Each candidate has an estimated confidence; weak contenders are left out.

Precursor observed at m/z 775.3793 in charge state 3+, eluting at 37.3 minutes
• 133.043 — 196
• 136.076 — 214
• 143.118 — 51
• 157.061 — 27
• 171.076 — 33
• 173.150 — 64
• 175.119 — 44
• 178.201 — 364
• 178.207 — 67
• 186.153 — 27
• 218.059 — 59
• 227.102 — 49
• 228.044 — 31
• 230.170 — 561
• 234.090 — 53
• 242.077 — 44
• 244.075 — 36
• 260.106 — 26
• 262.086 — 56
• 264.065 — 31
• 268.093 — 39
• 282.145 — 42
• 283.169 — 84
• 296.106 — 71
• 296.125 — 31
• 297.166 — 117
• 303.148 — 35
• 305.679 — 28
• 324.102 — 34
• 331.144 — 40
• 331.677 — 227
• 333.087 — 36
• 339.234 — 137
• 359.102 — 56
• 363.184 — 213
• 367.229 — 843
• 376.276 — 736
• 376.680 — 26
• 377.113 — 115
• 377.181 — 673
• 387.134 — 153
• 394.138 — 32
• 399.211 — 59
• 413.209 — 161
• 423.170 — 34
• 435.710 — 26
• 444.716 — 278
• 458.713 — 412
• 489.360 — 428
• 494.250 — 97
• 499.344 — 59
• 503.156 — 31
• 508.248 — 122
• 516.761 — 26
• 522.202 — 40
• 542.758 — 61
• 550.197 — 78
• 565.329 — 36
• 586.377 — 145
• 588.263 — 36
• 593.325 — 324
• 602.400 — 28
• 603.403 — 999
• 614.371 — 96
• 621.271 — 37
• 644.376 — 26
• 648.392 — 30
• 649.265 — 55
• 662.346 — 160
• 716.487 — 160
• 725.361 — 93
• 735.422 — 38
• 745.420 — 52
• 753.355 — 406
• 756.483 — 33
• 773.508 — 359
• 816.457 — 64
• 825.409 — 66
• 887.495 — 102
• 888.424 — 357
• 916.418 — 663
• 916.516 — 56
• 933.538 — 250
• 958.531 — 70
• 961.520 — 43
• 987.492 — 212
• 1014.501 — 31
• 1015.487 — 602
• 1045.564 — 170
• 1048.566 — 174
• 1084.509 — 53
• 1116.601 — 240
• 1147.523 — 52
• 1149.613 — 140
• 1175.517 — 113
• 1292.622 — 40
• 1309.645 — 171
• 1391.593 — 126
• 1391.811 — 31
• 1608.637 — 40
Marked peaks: 376.276 = y1 +K(tmt), 489.360 = y2 +L, 603.403 = y3 +N, 716.487 = y4 +I, 773.508 = y5 +G, 933.538 = y6 +C(cam), 1048.566 = y7 +D, 1149.613 = y8 +T, 1309.645 = y9 +C(cam), 367.229 = b1 +(tmt)-H, 593.325 = b3 +PE, 297.166 = b3(2+), 753.355 = b4 +C(cam), 377.181 = b4(2+), 916.418 = b5 +Y, 458.713 = b5(2+), 1015.487 = b6 +V, 508.248 = b6(2+), 1175.517 = b7 +C(cam), 588.263 = b7(2+), 1391.593 = b9 +TD, 1608.637 = b11 +C(cam)G, 586.377 = y3-NH3, 756.483 = y5-NH3, 916.516 = y6-NH3, 1292.622 = y9-NH3, 339.234 = a1, 565.329 = a3, 725.361 = a4, 888.424 = a5, 987.492 = a6, 1147.523 = a7, 218.059 = internal-C(cam)G, 227.102 = internal-PE, 234.090 = internal-C(cam)T-CO, 244.075 = internal-C(cam)T-H2O, 260.106 = internal-VC(cam), 262.086 = internal-C(cam)T, 296.106 = internal-C(cam)Y-CO, 324.102 = internal-C(cam)Y, 331.144 = internal-C(cam)GI, 333.087 = internal-DC(cam)G, 359.102 = internal-C(cam)TD-H2O, 377.113 = internal-C(cam)TD, 387.134 = internal-PEC(cam), 423.170 = internal-C(cam)YV, 550.197 = internal-PEC(cam)Y, 649.265 = internal-PEC(cam)YV, 133.043 = imm C(cam), 136.076 = imm Y, 230.170 = intact tag
Best candidate: (tmt)-HPEC(cam)YVC(cam)TDC(cam)GINLK(tmt) [very strong]
Elemental formula: C93[13C]8H160N24[15N]2O30S3 | Calculated mass: 2323.1165 Da | Precursor mass error: -0.2 ppm | Intensity explained: 75% | Bond coverage: 13 of 14 | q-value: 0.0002 | Taxon: Mus musculus | Order taken from the database: P2-E3

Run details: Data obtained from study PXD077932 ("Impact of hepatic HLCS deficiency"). Organism(s): Mus musculus. Experimental condition: run type: fraction series; material: liver; genotype: Hlcs floxed; time: 24 h fasted; tmt mix: eGFP-injected control and iCre-injected Hlcs liver knockout; fraction: 2. Protease used: trypsin. The peptide ions were fragmented by HCD; the mass spectrometer was Orbitrap Fusion Lumos.